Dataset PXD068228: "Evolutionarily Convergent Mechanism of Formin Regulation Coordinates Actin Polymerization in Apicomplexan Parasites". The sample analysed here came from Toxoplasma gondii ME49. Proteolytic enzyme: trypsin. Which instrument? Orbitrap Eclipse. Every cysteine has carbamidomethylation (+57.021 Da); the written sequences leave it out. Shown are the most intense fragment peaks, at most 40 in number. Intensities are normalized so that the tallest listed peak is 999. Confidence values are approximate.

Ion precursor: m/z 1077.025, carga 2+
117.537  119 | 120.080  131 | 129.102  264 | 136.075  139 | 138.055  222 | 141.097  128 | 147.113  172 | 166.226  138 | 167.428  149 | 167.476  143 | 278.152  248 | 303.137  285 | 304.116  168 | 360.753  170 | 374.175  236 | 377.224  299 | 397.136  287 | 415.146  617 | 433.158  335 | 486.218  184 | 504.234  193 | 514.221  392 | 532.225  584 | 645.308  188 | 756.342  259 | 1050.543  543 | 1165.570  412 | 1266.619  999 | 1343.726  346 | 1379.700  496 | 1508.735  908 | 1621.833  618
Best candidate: ETSDVIELTDGNFNQLVMK, probability 99%
Modifications: none
Share of listed intensity explained: 75%
Backbone bonds with an ion: 10 of 18
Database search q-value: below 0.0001
From protein: protein disulfide-isomerase (TGME49_249270, S8G9U7)
Position in protein: 286-304
Taxon: Toxoplasma gondii
Precursor neutral mass: 2152.035 Da
Residues the ladder does not order: E1-D4, G11-L16
Fragment ions: 147.113 is y1 +K, 278.152 is y2 +M, 377.224 is y3 +V, 1050.543 is y9, 1165.570 is y10 +D, 1266.619 is y11 +T, 1379.700 is y12 +L, 1508.735 is y13 +E, 1621.833 is y14 +I, 433.158 is b4, 532.225 is b5 +V, 645.308 is b6 +I, 129.102 is y1-H2O, 415.146 is b4-H2O, 514.221 is b5-H2O, 756.342 is b7-H2O, 504.234 is a5, 304.116 is int(TSD), 120.080 is Imm-F